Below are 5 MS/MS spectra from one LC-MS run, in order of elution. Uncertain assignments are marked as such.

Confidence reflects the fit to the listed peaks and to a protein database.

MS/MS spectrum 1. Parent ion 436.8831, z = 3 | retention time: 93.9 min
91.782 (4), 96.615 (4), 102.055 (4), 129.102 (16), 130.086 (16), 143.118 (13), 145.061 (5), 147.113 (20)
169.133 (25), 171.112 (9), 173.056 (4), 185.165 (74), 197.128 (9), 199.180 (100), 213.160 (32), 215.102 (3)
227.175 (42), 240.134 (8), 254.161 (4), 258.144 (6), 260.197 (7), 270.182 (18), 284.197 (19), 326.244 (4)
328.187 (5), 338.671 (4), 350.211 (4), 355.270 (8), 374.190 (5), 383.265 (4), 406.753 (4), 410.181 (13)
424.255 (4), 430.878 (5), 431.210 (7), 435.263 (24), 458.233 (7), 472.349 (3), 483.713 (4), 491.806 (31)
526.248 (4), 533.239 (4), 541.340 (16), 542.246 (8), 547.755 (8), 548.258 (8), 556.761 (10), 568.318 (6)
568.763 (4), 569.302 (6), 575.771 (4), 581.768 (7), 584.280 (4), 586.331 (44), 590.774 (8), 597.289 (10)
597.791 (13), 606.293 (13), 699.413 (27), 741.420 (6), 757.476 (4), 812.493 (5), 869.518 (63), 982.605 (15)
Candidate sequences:
* PVINIEDLTEK with a calcium ion in place of two protons (+37.947 Da) (unlocalised) (confidence 0.40)
* something else (confidence 0.60)
Assigned peaks:
91.782 (4) [n/a], 96.615 (4) [n/a], 102.055 (4) [E immonium], 129.102 (16) [y1-18], 130.086 (16) [y1-17], 143.118 (13) [n/a], 145.061 (5) [n/a], 147.113 (20) [y1]
169.133 (25) [a2], 171.112 (9) [n/a], 173.056 (4) [n/a], 185.165 (74) [n/a], 197.128 (9) [b2], 199.180 (100) [n/a], 213.160 (32) [n/a], 215.102 (3) [n/a]
227.175 (42) [n/a], 240.134 (8) [n/a], 254.161 (4) [n/a], 258.144 (6) [y2-18], 260.197 (7) [n/a], 270.182 (18) [n/a], 284.197 (19) [n/a], 326.244 (4) [n/a]
328.187 (5) [n/a], 338.671 (4) [n/a], 350.211 (4) [n/a], 355.270 (8) [n/a], 374.190 (5) [n/a], 383.265 (4) [n/a], 406.753 (4) [n/a], 410.181 (13) [n/a]
424.255 (4) [b4], 430.878 (5) [parent-18(3+)], 431.210 (7) [parent-17(3+)], 435.263 (24) [n/a], 458.233 (7) [n/a], 472.349 (3) [n/a], 483.713 (4) [n/a], 491.806 (31) [n/a]
526.248 (4) [n/a], 533.239 (4) [n/a], 541.340 (16) [n/a], 542.246 (8) [n/a], 547.755 (8) [y9-18(2+)], 548.258 (8) [y9-18(2+) 13C], 556.761 (10) [y9(2+)], 568.318 (6) [n/a]
568.763 (4) [n/a], 569.302 (6) [n/a], 575.771 (4) [n/a], 581.768 (7) [n/a], 584.280 (4) [n/a], 586.331 (44) [n/a], 590.774 (8) [n/a], 597.289 (10) [y10-18(2+)]
597.791 (13) [y10-18(2+) 13C], 606.293 (13) [y10(2+)], 699.413 (27) [n/a], 741.420 (6) [n/a], 757.476 (4) [n/a], 812.493 (5) [n/a], 869.518 (63) [n/a], 982.605 (15) [n/a]

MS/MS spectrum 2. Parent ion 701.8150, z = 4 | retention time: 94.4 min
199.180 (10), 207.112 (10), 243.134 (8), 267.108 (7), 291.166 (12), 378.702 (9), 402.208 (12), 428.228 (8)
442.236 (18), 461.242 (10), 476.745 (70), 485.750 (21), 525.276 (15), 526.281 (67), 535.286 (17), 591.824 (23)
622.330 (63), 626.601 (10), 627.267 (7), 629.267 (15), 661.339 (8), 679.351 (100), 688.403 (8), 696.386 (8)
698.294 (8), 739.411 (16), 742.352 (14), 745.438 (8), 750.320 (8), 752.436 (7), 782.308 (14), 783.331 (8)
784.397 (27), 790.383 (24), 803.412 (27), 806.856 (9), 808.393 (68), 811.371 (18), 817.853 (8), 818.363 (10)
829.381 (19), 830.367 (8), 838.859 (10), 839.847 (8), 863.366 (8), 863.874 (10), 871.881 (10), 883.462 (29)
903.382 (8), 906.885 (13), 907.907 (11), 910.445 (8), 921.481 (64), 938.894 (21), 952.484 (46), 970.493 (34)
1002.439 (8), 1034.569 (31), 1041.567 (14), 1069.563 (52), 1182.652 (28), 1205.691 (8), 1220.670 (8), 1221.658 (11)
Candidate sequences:
* AYHEQLSVAEITNAC(cam)FEPANQM(ox)VK + a potassium ion in place of a proton (+37.956 Da) (site open) (confidence 0.35)
* AYHEQLSVAEITNAC(cam)FEP(ox)ANQMVK and a potassium ion in place of a proton (+37.956 Da), position not fixed by the fragments (confidence 0.05)
* something else (confidence 0.60)
The peaks do not settle the modification site.
Assigned peaks for the first candidate:
199.180 (10) [n/a], 207.112 (10) [a2], 243.134 (8) [n/a], 267.108 (7) [n/a], 291.166 (12) [n/a], 378.702 (9) [n/a], 402.208 (12) [y7(2+)], 428.228 (8) [n/a]
442.236 (18) [n/a], 461.242 (10) [n/a], 476.745 (70) [n/a], 485.750 (21) [n/a], 525.276 (15) [n/a], 526.281 (67) [n/a], 535.286 (17) [n/a], 591.824 (23) [n/a]
622.330 (63) [n/a], 626.601 (10) [n/a], 627.267 (7) [n/a], 629.267 (15) [b5], 661.339 (8) [n/a], 679.351 (100) [n/a], 688.403 (8) [n/a], 696.386 (8) [n/a]
698.294 (8) [n/a], 739.411 (16) [y7-64], 742.352 (14) [b6], 745.438 (8) [n/a], 750.320 (8) [y13-64(2+)], 752.436 (7) [n/a], 782.308 (14) [y13(2+)], 783.331 (8) [n/a]
784.397 (27) [n/a], 790.383 (24) [n/a], 803.412 (27) [y7], 806.856 (9) [y14-64(2+)], 808.393 (68) [n/a], 811.371 (18) [b7-18], 817.853 (8) [n/a], 818.363 (10) [n/a]
829.381 (19) [b7], 830.367 (8) [n/a], 838.859 (10) [y14(2+)], 839.847 (8) [n/a], 863.366 (8) [n/a], 863.874 (10) [n/a], 871.881 (10) [n/a], 883.462 (29) [n/a]
903.382 (8) [y15(2+)], 906.885 (13) [n/a], 907.907 (11) [n/a], 910.445 (8) [b8-18], 921.481 (64) [n/a], 938.894 (21) [y16(2+)], 952.484 (46) [n/a], 970.493 (34) [n/a]
1002.439 (8) [n/a], 1034.569 (31) [n/a], 1041.567 (14) [n/a], 1069.563 (52) [n/a], 1182.652 (28) [n/a], 1205.691 (8) [n/a], 1220.670 (8) [n/a], 1221.658 (11) [n/a]

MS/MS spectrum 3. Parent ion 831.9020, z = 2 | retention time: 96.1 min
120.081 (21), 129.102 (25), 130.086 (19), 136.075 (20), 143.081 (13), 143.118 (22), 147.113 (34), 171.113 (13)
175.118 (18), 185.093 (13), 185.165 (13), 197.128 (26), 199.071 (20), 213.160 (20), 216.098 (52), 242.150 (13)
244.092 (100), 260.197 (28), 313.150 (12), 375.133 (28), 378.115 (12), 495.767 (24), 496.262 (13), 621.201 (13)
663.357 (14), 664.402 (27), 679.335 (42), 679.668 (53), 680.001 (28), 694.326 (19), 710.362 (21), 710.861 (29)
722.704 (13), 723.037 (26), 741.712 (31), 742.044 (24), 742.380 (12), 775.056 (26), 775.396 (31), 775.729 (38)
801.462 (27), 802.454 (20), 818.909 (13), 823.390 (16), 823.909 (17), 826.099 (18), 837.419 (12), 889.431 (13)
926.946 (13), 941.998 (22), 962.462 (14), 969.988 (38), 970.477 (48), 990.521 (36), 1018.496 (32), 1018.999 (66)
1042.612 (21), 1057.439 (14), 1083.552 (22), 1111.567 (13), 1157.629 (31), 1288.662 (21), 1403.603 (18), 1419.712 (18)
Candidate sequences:
* (cam)-GEMMDLQHGSLFLK (confidence 0.60)
* GE(cam)MMDLQHGSLFLK (confidence 0.10)
* something else (confidence 0.30)
The peaks do not settle the modification site.
Assigned peaks for the first candidate:
120.081 (21) [F immonium], 129.102 (25) [y1-18], 130.086 (19) [y1-17], 136.075 (20) [n/a], 143.081 (13) [n/a], 143.118 (22) [n/a], 147.113 (34) [y1], 171.113 (13) [n/a]
175.118 (18) [n/a], 185.093 (13) [n/a], 185.165 (13) [n/a], 197.128 (26) [n/a], 199.071 (20) [n/a], 213.160 (20) [n/a], 216.098 (52) [a2], 242.150 (13) [n/a]
244.092 (100) [b2], 260.197 (28) [y2], 313.150 (12) [n/a], 375.133 (28) [b3], 378.115 (12) [internal MMD], 495.767 (24) [n/a], 496.262 (13) [n/a], 621.201 (13) [b5]
663.357 (14) [n/a], 664.402 (27) [y6], 679.335 (42) [n/a], 679.668 (53) [n/a], 680.001 (28) [n/a], 694.326 (19) [n/a], 710.362 (21) [y12(2+)], 710.861 (29) [y12(2+) 13C]
722.704 (13) [n/a], 723.037 (26) [n/a], 741.712 (31) [n/a], 742.044 (24) [n/a], 742.380 (12) [n/a], 775.056 (26) [n/a], 775.396 (31) [n/a], 775.729 (38) [n/a]
801.462 (27) [y7], 802.454 (20) [n/a], 818.909 (13) [n/a], 823.390 (16) [parent-17(2+)], 823.909 (17) [n/a], 826.099 (18) [n/a], 837.419 (12) [n/a], 889.431 (13) [n/a]
926.946 (13) [n/a], 941.998 (22) [n/a], 962.462 (14) [n/a], 969.988 (38) [n/a], 970.477 (48) [n/a], 990.521 (36) [n/a], 1018.496 (32) [n/a], 1018.999 (66) [n/a]
1042.612 (21) [y9], 1057.439 (14) [n/a], 1083.552 (22) [n/a], 1111.567 (13) [n/a], 1157.629 (31) [y10], 1288.662 (21) [y11], 1403.603 (18) [b12], 1419.712 (18) [y12]

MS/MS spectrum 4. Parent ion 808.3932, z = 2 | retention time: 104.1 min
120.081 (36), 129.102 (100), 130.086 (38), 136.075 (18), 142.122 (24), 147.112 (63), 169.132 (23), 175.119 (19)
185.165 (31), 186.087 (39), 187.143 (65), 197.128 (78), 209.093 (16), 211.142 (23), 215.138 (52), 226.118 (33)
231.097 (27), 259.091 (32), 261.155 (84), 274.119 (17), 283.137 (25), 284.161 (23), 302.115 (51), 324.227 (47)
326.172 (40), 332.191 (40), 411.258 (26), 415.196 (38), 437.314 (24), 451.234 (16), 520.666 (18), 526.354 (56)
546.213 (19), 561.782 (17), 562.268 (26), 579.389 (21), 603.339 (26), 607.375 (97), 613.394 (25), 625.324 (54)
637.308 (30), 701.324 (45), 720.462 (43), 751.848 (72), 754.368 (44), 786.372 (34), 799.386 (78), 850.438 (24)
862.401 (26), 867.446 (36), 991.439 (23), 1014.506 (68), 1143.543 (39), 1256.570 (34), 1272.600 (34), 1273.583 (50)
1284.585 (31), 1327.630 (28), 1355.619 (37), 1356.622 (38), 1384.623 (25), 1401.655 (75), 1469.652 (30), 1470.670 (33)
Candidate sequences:
* LTEEEFIEGTLANK, carrying a sodium ion in place of a proton (+21.982 Da) at an undetermined site (confidence 0.90)
Assigned peaks:
120.081 (36) [F immonium], 129.102 (100) [y1-18], 130.086 (38) [y1-17], 136.075 (18) [n/a], 142.122 (24) [n/a], 147.112 (63) [y1], 169.132 (23) [n/a], 175.119 (19) [n/a]
185.165 (31) [n/a], 186.087 (39) [internal AN], 187.143 (65) [a2], 197.128 (78) [b2-18], 209.093 (16) [n/a], 211.142 (23) [n/a], 215.138 (52) [b2], 226.118 (33) [n/a]
231.097 (27) [internal TE], 259.091 (32) [internal EE], 261.155 (84) [y2], 274.119 (17) [n/a], 283.137 (25) [n/a], 284.161 (23) [n/a], 302.115 (51) [n/a], 324.227 (47) [n/a]
326.172 (40) [b3-18], 332.191 (40) [y3], 411.258 (26) [n/a], 415.196 (38) [n/a], 437.314 (24) [n/a], 451.234 (16) [n/a], 520.666 (18) [n/a], 526.354 (56) [n/a]
546.213 (19) [n/a], 561.782 (17) [n/a], 562.268 (26) [n/a], 579.389 (21) [n/a], 603.339 (26) [y6], 607.375 (97) [n/a], 613.394 (25) [n/a], 625.324 (54) [n/a]
637.308 (30) [n/a], 701.324 (45) [y12(2+)], 720.462 (43) [n/a], 751.848 (72) [y13(2+)], 754.368 (44) [y7], 786.372 (34) [n/a], 799.386 (78) [parent-18(2+)], 850.438 (24) [y8-17]
862.401 (26) [b7], 867.446 (36) [y8], 991.439 (23) [n/a], 1014.506 (68) [y9], 1143.543 (39) [y10], 1256.570 (34) [n/a], 1272.600 (34) [y11], 1273.583 (50) [n/a]
1284.585 (31) [b11], 1327.630 (28) [a12], 1355.619 (37) [b12], 1356.622 (38) [b12 13C], 1384.623 (25) [y12-17], 1401.655 (75) [y12], 1469.652 (30) [b13], 1470.670 (33) [n/a]

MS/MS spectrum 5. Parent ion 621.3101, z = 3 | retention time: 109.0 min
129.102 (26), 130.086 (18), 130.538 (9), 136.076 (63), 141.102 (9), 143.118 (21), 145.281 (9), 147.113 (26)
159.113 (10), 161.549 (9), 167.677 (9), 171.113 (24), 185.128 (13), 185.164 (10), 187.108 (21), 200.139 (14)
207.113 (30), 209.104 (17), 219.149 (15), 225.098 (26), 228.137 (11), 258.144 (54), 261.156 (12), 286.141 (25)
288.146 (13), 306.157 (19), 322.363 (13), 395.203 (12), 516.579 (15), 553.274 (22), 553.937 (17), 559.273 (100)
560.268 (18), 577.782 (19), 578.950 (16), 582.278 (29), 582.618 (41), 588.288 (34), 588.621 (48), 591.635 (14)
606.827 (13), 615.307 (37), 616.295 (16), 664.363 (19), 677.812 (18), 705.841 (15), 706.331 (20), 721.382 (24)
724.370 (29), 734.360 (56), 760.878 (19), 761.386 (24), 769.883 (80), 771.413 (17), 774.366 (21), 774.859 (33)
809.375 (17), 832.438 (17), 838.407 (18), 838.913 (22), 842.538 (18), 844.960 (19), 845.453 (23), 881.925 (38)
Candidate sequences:
* VSHALAEGLGVIAC(cam)IGEK and a calcium ion in place of two protons (+37.947 Da), position not fixed by the fragments (confidence 0.25)
* something else (confidence 0.75)
Assigned peaks:
129.102 (26) [y1-18], 130.086 (18) [y1-17], 130.538 (9) [n/a], 136.076 (63) [n/a], 141.102 (9) [n/a], 143.118 (21) [n/a], 145.281 (9) [n/a], 147.113 (26) [y1]
159.113 (10) [a2], 161.549 (9) [n/a], 167.677 (9) [n/a], 171.113 (24) [n/a], 185.128 (13) [n/a], 185.164 (10) [n/a], 187.108 (21) [b2], 200.139 (14) [n/a]
207.113 (30) [n/a], 209.104 (17) [n/a], 219.149 (15) [n/a], 225.098 (26) [n/a], 228.137 (11) [n/a], 258.144 (54) [n/a], 261.156 (12) [n/a], 286.141 (25) [n/a]
288.146 (13) [n/a], 306.157 (19) [b3-18], 322.363 (13) [n/a], 395.203 (12) [b4], 516.579 (15) [n/a], 553.274 (22) [n/a], 553.937 (17) [n/a], 559.273 (100) [y16(3+)]
560.268 (18) [n/a], 577.782 (19) [y11(2+)], 578.950 (16) [n/a], 582.278 (29) [n/a], 582.618 (41) [n/a], 588.288 (34) [y17(3+)], 588.621 (48) [y17(3+) 13C], 591.635 (14) [n/a]
606.827 (13) [n/a], 615.307 (37) [parent-18(3+)], 616.295 (16) [n/a], 664.363 (19) [n/a], 677.812 (18) [y13(2+)], 705.841 (15) [n/a], 706.331 (20) [n/a], 721.382 (24) [n/a]
724.370 (29) [n/a], 734.360 (56) [y14(2+)], 760.878 (19) [y15-18(2+)], 761.386 (24) [y15-18(2+) 13C], 769.883 (80) [y15(2+)], 771.413 (17) [n/a], 774.366 (21) [n/a], 774.859 (33) [n/a]
809.375 (17) [n/a], 832.438 (17) [n/a], 838.407 (18) [y16(2+)], 838.913 (22) [y16(2+) 13C], 842.538 (18) [n/a], 844.960 (19) [n/a], 845.453 (23) [n/a], 881.925 (38) [y17(2+)]

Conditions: Organism(s): Mus musculus. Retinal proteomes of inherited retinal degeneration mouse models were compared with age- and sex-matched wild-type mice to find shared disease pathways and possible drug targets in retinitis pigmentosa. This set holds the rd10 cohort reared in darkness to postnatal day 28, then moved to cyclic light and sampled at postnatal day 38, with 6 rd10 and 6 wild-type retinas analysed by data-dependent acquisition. Frozen retinas ground in liquid nitrogen, lysed in SDC buffer, reduced with TCEP, alkylated with chloroacetamide, digested with Lys-C and trypsin, desalted on C18; label-free DDA LC-MS/MS on Q Exactive, MaxQuant/MaxLFQ quantification. Sample conditions: material: retina; genotype: wild type; health: healthy; time: postnatal day 38; setting: dark rearing to postnatal day 28, then cyclic light rearing for 9 days; sex: female. Cleaved with trypsin. The instrument was Q Exactive, and the fragmentation method was HCD.